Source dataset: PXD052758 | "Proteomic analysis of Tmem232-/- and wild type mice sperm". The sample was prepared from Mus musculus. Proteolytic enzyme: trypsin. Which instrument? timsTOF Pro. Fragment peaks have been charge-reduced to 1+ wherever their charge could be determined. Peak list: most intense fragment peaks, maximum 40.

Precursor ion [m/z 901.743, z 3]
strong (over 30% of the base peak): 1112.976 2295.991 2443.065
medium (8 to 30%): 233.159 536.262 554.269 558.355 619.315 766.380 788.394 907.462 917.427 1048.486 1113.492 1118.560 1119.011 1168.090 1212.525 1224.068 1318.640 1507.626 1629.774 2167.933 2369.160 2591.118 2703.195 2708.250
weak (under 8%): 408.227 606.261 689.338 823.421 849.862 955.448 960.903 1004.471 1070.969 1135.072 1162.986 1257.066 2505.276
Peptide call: IFFAGTETASHWSGYMEGAVEAGER
Est. probability: 90%
Competing matches: nothing close
PTMs: none
Theoretical neutral mass: 2702.2071 Da
Matched intensity: 57%
Bond coverage: 9 of 24
Protein match: Amine oxidase [flavin-containing] B (Maob, Q8BW75)
Residues: 421-445
Observed mass: 2702.207 Da
Order taken from the database: I1-F2, T6-E7, T8-G14, G18-R25
Peak annotations:
y8: 788.394
y9: 917.427
y10: 1048.486
y11²⁺: 606.261
y20: 2167.933
y21²⁺: 1112.976
y22: 2295.991
y23: 2443.065
b3: 408.227
b7: 766.380
y18-NH3²⁺: 960.903
b6-H2O: 619.315
p: 2703.195